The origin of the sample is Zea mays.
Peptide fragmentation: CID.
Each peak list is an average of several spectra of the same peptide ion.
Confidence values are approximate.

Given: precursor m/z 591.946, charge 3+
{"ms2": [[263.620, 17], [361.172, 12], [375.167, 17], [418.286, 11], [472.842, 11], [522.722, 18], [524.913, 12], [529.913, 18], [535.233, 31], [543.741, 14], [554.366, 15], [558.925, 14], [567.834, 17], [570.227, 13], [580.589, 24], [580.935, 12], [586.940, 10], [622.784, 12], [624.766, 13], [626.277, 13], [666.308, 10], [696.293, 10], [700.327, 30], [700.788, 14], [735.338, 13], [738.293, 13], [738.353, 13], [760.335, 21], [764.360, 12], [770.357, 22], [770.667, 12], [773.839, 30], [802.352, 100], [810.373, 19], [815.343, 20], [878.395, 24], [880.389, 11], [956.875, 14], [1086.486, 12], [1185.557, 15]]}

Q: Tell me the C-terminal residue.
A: R, that is, arginine.

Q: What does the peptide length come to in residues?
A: Residues: 17.

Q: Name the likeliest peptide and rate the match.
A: GLGM(+15.99)DVVAHDPYAAADR
Posterior probability: 0.99
Lower-ranked matches: -

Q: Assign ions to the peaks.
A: 361.172 is y3; 375.167 is b4; 535.233 is y10-NH3^2+; 543.741 is y10^2+; 666.308 is y6; 700.327 is y13^2+; 770.357 is y15-CH4SO^2+; 773.839 is y14^2+; 802.352 is y15^2+; 878.395 is y8; 1086.486 is y10; 1185.557 is y11

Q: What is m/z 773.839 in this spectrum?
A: Ion y14^2+ is the peak at m/z 773.839: the last 14 residues (MDVVAHDPYAAADR), charge 2+.